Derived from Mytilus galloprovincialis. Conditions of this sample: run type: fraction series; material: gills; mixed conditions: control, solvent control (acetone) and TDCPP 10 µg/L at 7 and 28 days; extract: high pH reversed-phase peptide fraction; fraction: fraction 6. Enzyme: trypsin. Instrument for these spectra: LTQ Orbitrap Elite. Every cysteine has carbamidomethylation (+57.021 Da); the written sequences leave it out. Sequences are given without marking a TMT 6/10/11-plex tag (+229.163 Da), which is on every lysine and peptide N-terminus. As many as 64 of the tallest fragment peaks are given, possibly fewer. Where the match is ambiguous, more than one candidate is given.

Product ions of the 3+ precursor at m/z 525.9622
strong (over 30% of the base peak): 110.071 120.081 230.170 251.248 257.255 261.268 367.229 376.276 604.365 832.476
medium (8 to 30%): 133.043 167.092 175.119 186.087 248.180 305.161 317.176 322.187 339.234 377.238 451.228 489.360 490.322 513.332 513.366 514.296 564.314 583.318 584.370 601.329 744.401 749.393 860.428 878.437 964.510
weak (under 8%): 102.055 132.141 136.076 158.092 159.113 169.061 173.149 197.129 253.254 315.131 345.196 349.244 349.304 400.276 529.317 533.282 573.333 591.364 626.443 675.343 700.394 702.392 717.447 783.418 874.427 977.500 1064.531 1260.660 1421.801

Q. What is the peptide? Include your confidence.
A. FINLDCAHK (99%)

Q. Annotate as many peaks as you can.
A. 376.276 y1; 513.332 y2; 584.370 y3; 744.401 y4; 377.238 b1; 490.322 b2; 604.365 b3; 717.447 b4; 832.476 b5; 349.244 a1; 110.071 imm(H); 120.081 imm(F); 133.043 imm(C(cam)); 230.170 tag ion